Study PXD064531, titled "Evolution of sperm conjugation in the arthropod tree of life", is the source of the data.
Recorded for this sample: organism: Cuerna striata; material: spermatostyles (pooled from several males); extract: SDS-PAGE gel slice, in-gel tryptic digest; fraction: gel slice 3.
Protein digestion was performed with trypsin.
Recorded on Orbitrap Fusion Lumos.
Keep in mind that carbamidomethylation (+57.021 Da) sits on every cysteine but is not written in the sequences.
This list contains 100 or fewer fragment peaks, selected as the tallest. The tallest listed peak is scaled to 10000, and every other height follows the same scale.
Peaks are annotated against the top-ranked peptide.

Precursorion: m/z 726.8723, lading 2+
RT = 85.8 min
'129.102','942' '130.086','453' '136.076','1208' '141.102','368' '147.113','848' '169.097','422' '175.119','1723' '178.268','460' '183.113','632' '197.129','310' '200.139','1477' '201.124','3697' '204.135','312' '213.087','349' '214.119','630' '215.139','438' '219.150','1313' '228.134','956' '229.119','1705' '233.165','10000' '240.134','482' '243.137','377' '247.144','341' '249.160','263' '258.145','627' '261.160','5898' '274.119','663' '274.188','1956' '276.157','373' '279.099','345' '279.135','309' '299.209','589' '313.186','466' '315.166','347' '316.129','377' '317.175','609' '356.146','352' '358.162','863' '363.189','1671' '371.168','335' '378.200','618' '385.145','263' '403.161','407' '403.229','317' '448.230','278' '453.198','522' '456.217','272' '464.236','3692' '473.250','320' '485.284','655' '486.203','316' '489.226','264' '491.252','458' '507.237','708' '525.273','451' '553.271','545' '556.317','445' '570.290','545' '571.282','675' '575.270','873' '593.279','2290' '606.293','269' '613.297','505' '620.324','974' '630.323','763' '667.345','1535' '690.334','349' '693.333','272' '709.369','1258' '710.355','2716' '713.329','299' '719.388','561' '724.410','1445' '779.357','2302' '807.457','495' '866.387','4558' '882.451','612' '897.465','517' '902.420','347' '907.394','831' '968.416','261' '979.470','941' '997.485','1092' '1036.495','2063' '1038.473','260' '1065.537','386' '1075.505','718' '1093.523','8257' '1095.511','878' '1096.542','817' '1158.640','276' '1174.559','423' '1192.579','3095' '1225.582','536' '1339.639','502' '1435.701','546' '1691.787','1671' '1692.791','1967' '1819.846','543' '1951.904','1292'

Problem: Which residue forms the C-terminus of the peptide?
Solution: Lysine (K)

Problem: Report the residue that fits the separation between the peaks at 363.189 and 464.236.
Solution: Taking the difference yields 101.047, in agreement with threonine (T), residue mass 101.048.

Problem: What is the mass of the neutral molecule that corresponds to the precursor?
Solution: A neutral mass of 1451.730 Da follows from (m/z − 1.00728) × 2.

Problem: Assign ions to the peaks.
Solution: y1-H2O+ 129.102 | y1-NH3+ 130.086 | y1+ 147.113 | int. LS-H2O 183.113 | int. LS 201.124 | int. VGG 214.119 | int. FV-CO 219.150 | int. GGL 228.134 | a2+ 233.165 | int. FV 247.144 | y2-H2O+ 258.145 | b2+ 261.160 | int. SW 274.119 | y2+ 276.157 | int. GGLS 315.166 | int. WE 316.129 | y3+ 363.189 | int. SWE 403.161 | y4+ 464.236 | y5-H2O+ 575.270 | y5+ 593.279 | y6+ 779.357 | y7+ 866.387 | y8+ 979.470 | y9+ 1036.495 | y10-H2O+ 1075.505 | y10+ 1093.523 | y11-H2O+ 1174.559 | y11+ 1192.579 | y12+ 1339.639

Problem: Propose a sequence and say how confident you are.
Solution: LFVGGLSWETSEK - secure, 99%
Probably co-isolated: DLEVDYVIESSGK (2+), giving y2+ 204.135 | b2+ 229.119 | b3+ 358.162 | y4+ 378.200 | y6+ 620.324 | y8+ 882.451 | y9+ 997.485